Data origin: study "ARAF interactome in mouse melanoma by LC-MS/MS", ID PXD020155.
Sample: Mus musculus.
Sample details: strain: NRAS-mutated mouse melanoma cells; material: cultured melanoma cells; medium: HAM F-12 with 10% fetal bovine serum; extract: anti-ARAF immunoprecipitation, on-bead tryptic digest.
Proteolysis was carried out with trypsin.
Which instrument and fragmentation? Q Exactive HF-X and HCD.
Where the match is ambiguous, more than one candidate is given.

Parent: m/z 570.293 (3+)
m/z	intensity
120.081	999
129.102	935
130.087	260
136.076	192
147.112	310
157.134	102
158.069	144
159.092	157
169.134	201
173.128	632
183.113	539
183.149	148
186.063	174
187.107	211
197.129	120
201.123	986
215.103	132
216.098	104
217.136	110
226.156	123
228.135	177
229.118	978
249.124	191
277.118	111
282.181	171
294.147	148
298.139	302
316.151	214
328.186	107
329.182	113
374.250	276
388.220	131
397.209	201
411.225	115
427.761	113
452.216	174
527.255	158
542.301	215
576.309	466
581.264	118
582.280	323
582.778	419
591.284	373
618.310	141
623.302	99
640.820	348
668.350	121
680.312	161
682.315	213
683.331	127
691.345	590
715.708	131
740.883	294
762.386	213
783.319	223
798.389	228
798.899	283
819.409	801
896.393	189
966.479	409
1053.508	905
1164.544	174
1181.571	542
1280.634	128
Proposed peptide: LDVTVQSFGWSDRAK [0.99]
PTMs: none
Chemical formula: C76H117N21O24
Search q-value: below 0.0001
Measured neutral mass: 1707.857 Da
Order taken from the database: S11-D12, R13-A14
Labelled peaks:
immonium F	120.081
a(2)	201.123
b(2)	229.118
y(1)-H2O	129.102
y(9)	1053.508
y(7)	819.409
y(12)++	691.345
y(10)	1181.571
y(5)	576.309
y(10)-NH3++	582.778
y(8)	966.479
y(10)++	591.284
y(11)++	640.820
y(10)-H2O++	582.280
y(1)	147.112
internal DVT-H2O	298.139
y(13)++	740.883
y(3)	374.250
y(1)-NH3	130.087
y(14)++	798.389
internal DVT	316.151
y(6)	762.386
internal DV-CO	187.107
internal VQ	228.135
y(10)-NH3	1164.544
y(9)++	527.255
immonium W	159.092
internal DV	215.103
y(11)	1280.634
b(4)-H2O	411.225
internal TVQ	329.182
b(3)	328.186
internal QS	216.098